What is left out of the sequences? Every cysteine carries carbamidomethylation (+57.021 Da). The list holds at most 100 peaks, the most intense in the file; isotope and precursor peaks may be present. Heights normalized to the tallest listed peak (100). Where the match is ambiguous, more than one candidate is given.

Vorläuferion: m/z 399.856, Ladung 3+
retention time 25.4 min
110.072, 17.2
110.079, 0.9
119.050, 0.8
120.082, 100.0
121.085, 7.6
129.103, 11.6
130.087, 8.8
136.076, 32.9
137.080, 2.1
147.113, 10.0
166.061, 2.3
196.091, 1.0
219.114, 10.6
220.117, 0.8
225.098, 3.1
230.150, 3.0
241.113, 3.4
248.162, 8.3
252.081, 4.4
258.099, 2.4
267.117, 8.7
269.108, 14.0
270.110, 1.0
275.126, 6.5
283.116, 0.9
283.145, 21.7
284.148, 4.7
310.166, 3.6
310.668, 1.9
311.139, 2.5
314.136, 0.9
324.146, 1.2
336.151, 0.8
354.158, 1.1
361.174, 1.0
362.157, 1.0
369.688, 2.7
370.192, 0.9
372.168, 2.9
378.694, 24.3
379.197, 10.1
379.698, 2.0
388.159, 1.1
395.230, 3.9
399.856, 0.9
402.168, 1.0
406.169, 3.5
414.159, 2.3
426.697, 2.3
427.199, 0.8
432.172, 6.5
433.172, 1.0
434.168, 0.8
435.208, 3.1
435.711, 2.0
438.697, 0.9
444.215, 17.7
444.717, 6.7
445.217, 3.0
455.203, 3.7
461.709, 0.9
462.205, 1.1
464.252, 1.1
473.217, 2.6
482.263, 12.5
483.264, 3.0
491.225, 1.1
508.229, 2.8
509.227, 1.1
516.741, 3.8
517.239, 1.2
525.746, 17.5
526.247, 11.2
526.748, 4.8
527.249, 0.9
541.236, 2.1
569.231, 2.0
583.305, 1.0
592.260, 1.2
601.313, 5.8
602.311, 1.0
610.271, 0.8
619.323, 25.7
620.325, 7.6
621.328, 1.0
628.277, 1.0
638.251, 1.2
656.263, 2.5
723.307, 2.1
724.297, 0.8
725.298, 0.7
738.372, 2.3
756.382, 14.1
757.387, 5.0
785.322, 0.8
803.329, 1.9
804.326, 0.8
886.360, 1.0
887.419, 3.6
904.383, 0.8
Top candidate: FYMHHSFTK
Assignment confidence: 0.99
PTMs: none; Formula: C57H76N14O13S; Calculated mass: 1196.5437 Da; Explained intensity: 88%; Cleavages seen: 8 of 8; From protein: Cyclin-T2 (CCNT2, O60583); Position in protein: 68-76; Organism: Homo sapiens; Observed mass: 1196.546 Da; Order not fixed by the main ion series: none
Ion assignments: 147.113 y1, 248.162 y2, 395.230 y3, 482.263 y4, 619.323 y5, 310.166 y5++, 756.382 y6, 378.694 y6++, 887.419 y7, 444.215 y7++, 525.746 y8++, 311.139 b2, 803.329 b6, 402.168 b6++, 129.103 y1-H2O, 130.087 y1-NH3, 230.150 y2-H2O, 464.252 y4-H2O, 601.313 y5-H2O, 738.372 y6-H2O, 369.688 y6-H2O++, 435.208 y7-H2O++, 516.741 y8-H2O++, 785.322 b6-H2O, 283.145 a2, 399.856 parent+++, 225.098 internal-HS, 241.113 internal-MH-CO, 269.108 internal-MH, 275.126 internal-HH, 354.158 internal-HSF-H2O, 362.157 internal-HHS, 372.168 internal-HSF, 406.169 internal-MHH, 432.172 internal-YMH, 473.217 internal-HSFT, 509.227 internal-HHSF, 569.231 internal-YMHH, 110.072 Imm-H, 120.082 Imm-F, 136.076 Imm-Y, 121.085 Imm-F M+1, 137.080 Imm-Y M+1, 270.110 internal-MH M+1, 284.148 a2 M+1, 310.668 y5++ M+1, 370.192 y6-H2O++ M+1, 379.197 y6++ M+1, 379.698 y6++ M+2, 433.172 internal-YMH M+1, 435.711 y7-H2O++ M+1, 444.717 y7++ M+1, 445.217 y7++ M+2, 483.264 y4 M+1, 517.239 y8-H2O++ M+1, 526.247 y8++ M+1, 526.748 y8++ M+2, 527.249 y8++ M+3, 602.311 y5-H2O M+1, 620.325 y5 M+1, 621.328 y5 M+2, 757.387 y6 M+1, 804.326 b6 M+1

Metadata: The sample originates from Homo sapiens. The peptides come from proteins digested with trypsin. Fragmented using HCD.